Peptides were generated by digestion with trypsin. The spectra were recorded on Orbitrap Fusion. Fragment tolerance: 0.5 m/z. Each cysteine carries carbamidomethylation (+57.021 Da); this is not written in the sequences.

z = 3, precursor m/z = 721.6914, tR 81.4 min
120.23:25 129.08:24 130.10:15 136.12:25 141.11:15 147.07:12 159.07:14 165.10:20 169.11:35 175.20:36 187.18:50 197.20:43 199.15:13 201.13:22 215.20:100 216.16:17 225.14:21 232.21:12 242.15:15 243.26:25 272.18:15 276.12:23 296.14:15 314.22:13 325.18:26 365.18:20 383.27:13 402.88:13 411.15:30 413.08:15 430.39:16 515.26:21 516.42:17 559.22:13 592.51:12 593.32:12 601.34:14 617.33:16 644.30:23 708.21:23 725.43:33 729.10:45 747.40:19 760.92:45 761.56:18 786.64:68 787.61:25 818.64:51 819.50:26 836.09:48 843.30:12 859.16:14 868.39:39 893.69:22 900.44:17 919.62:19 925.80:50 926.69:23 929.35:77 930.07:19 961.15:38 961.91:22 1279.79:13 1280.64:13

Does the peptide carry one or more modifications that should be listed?
Yes, the following: oxidation on M16.

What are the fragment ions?
- 175.20: y1 +R
- 708.21: y5
- 725.43: y12(2+)
- 760.92: y13(2+) +A
- 818.64: y14(2+) +D
- 868.39: y15(2+) +V
- 925.80: y16(2+) +D
- 961.15: y17(2+) +A
- 243.26: b2 +EL
- 314.22: b3 +A
- 225.14: b2-18
- 296.14: b3-18
- 411.15: b4-18
- 215.20: a2

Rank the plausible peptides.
{"ELADVDAAELIVTDTM[+15.9949]RER": "very high, 99%"}